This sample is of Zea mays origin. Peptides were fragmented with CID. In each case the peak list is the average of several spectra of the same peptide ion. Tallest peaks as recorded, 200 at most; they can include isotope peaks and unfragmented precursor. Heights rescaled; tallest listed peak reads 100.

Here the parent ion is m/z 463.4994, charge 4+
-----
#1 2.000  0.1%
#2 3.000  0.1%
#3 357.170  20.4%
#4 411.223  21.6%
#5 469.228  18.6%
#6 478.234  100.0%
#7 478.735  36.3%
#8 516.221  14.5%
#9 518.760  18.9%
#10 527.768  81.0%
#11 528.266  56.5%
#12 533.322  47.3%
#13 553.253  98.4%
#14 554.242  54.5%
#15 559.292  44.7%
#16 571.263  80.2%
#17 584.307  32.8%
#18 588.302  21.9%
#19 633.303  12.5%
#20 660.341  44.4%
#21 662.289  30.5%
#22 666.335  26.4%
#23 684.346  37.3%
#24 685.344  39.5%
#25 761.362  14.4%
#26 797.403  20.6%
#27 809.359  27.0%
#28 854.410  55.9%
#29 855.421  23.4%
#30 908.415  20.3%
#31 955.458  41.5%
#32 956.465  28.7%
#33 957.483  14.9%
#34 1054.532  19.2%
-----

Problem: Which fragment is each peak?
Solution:
- 559.292: y4
- 660.341: y5 +T
- 797.403: y6 +H
- 854.410: y7 +G
- 955.458: y8 +T
- 478.234: y8++
- 1054.532: y9 +V
- 527.768: y9++
- 584.307: y10++ +L
- 357.170: b3 +QLD
- 571.263: b5 +VD
- 684.346: b6 +I
- 469.228: y8-H2O++
- 518.760: y9-H2O++
- 553.253: b5-H2O
- 554.242: b5-NH3
- 666.335: b6-H2O
- 478.735: y8++ iso1
- 528.266: y9++ iso1
- 855.421: y7 iso1
- 956.465: y8 iso1
- 957.483: y8 iso2

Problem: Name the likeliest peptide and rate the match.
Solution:
* QLDVDILVTGHTHQFK [99%]

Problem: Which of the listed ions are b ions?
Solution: b3, b5 and b6.

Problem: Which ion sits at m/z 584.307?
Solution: The peak at m/z 584.307 is assigned to y10++, which represents the last 10 residues (LVTGHTHQFK), charge 2+.

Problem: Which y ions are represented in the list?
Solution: y4, y5, y6, y7, y8, y9 and y10.